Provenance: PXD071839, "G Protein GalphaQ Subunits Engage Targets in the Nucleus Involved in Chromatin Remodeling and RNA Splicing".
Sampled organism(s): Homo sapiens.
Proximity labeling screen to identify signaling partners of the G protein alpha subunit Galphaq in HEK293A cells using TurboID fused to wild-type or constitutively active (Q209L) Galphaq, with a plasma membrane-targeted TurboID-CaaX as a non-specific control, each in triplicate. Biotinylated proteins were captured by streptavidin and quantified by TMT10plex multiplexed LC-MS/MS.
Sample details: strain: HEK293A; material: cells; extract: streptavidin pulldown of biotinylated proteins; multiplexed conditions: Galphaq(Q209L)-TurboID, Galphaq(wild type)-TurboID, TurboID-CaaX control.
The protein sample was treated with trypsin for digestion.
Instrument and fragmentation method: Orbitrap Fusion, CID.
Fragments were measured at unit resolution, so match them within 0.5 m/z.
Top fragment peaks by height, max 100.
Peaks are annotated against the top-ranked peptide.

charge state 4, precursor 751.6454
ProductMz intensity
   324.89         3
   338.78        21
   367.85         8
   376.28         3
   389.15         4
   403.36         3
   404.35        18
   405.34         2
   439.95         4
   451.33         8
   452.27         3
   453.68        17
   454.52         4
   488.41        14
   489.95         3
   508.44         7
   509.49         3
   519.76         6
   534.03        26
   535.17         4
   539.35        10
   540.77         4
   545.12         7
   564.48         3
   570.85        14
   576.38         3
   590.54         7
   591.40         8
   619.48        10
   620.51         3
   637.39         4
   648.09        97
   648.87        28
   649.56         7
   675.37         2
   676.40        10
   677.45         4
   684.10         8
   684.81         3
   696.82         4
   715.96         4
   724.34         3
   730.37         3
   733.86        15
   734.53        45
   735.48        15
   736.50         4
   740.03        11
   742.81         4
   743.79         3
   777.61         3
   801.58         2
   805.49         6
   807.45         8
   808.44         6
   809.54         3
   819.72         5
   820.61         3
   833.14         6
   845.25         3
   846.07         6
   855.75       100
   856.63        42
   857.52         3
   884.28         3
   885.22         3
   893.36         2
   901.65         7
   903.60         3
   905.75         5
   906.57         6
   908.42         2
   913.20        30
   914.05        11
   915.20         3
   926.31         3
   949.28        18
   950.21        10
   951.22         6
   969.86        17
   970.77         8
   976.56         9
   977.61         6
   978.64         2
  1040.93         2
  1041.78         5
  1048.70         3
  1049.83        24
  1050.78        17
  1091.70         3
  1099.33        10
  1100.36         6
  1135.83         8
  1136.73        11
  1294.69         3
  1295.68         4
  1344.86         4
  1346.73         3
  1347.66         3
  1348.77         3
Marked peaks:
y1 +K(+304.21)	451.33
y2 +G	508.44
y3 +E	637.39
y4 +P	734.53
y4^2+	367.85
y5 +A	805.49
y10^2+	855.75
y10^3+	570.85
y11^2+ +D	913.20
y12^2+ +L	969.86
y13^2+ +C(+57.02)	1049.83
y14^2+ +V	1099.33
b1 +(+304.21)-A	376.28
b2 +Y	539.35
b3 +H	676.40
b3^2+	338.78
b4 +M	807.45
b4^2+	404.35
b5 +V	906.57
b5^2+	453.68
b6^2+ +C(+57.02)	534.03
b8 +LD	1294.69
b8^2+	648.09
b13^3+	733.86
b14^2+ +A	1135.83
y6^2+ or y3-18	619.48
y1 isotope	452.27
y2 isotope	509.49
b3 isotope	677.45
y4 isotope	735.48
Peptide call: (+304.21)-AYHMVC(+57.02)LDPDMEK(+304.21)APEGK(+304.21), probability 0.99
Error: +1.3 ppm; Cleavages seen: 13 of 17; Order taken from the database: P9-K13